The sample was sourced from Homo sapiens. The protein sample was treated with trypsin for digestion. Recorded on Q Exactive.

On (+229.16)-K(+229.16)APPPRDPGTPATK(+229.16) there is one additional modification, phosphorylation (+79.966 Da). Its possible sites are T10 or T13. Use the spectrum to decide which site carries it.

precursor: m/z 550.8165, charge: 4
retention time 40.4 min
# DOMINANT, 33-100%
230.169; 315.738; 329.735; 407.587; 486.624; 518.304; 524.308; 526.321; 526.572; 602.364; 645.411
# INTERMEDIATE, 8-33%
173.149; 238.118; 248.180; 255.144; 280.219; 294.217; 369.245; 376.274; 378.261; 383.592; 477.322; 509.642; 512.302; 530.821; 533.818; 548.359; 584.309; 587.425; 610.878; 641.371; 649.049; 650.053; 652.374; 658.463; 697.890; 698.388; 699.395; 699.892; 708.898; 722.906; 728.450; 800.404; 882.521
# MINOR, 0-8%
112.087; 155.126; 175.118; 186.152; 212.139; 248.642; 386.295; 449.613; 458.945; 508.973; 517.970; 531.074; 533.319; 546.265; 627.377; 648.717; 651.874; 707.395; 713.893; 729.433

Checked against y2 at 477.322, y3 at 548.359 and y4 at 645.411: T10 fits, no fit for T13. The modification resides on T10; written in full, (+229.16)-K(+229.16)APPPRDPGT(+79.97)PATK(+229.16).

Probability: 0.99
Identified fragments: 230.17 is whole tag; 645.41 is y4; 407.59 is b7^3; 329.74 is b2^2; 526.32 is parent-H3PO4^4; 602.36 is b7-NH3^2; 526.57 is parent-H3PO4^4 13C; 477.32 is y2; 548.36 is y3; 294.22 is b1^2; 376.27 is y1; 378.26 is b3^2; 610.88 is b7^2; 722.91 is y12-H3PO4^2; 587.43 is b1; 369.25 is b6^3; 882.52 is y7-H3PO4; 658.46 is b2; 728.45 is y5-H3PO4; 458.95 is b9^3; 112.09 is imm(R-NH3); 729.43 is b10-H3PO4^2